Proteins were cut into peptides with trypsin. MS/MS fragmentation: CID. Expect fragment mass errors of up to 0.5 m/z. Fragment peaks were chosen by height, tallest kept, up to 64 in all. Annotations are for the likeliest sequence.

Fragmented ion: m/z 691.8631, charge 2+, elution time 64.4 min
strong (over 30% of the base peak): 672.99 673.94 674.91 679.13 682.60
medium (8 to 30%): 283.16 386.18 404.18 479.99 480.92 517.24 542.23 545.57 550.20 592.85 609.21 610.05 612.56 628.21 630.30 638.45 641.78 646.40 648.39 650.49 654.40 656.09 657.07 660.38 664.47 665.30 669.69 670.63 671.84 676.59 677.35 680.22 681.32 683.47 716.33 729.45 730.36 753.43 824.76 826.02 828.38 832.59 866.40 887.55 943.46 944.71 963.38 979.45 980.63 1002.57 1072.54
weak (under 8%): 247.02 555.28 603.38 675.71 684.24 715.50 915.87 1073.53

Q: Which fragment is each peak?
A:
y3 +EQK: 404.18
y4 +L: 517.24
y5 +L: 630.30
y6 +V: 729.45
y7 +V: 828.38
y8 +D: 943.46
y9 +E: 1072.54
b4: 555.28
b6 +VV: 753.43
b7 +L: 866.40
b8 +L: 979.45
y3-H2O: 386.18
a2: 283.16
p-H2O++: 682.60
y6 13C: 730.36
b8 13C: 980.63
y9 13C: 1073.53

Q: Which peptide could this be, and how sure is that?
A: YFEDVVLLEQK (0.99)

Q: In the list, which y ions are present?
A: y3, y4, y5, y6, y7, y8 and y9.

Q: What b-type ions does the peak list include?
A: b4, b6, b7 and b8.

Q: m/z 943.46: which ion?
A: m/z 943.46 = y8; the last 8 residues (DVVLLEQK), charge 1+.